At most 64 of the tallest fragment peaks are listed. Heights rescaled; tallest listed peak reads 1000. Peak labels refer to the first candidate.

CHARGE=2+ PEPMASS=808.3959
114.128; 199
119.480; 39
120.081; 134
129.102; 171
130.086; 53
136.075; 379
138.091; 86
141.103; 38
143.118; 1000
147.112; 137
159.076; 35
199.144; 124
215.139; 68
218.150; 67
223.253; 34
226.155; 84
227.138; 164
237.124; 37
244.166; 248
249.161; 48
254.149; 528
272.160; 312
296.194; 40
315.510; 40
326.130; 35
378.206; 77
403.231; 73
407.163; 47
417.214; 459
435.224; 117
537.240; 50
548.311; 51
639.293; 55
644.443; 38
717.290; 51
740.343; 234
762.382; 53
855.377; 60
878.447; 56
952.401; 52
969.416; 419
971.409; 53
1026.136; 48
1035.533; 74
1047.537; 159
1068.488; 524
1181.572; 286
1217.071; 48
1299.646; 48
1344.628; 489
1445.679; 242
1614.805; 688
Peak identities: [(147.112, "y1 +K"), (639.293, "y5"), (740.343, "y6 +T"), (855.377, "y7 +D"), (969.416, "y8 +N"), (1068.488, "y9 +V"), (1181.572, "y10 +L"), (1344.628, "y11 +Y"), (1445.679, "y12 +T"), (272.160, "b2 +[Carbamidomethyl]-IT"), (435.224, "b3 +Y"), (548.311, "b4 +L"), (129.102, "y1-H2O"), (130.086, "y1-NH3"), (952.401, "y8-NH3"), (254.149, "b2-H2O"), (417.214, "b3-H2O"), (143.118, "a1"), (244.166, "a2"), (120.081, "imm F"), (136.075, "imm Y")]
Possible peptides: {"[Carbamidomethyl]-ITYLVNDTFDTEK": "moderate"}
Observed mass: 1614.777 Da

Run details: This one is from Flavobacterium johnsoniae. Conditions of this sample: strain: CJ1827 (streptomycin-resistant derivative of ATCC 17061); material: cell lysate; medium: Casitone Yeast Extract (CYE); extract: anti-GFP co-immunoprecipitation after DSSO cross-linking. enzyme=trypsin. Run on Q Exactive Plus. These are deconvoluted peaks, so an ion of higher charge, the precursor included, can appear at its 1+ m/z.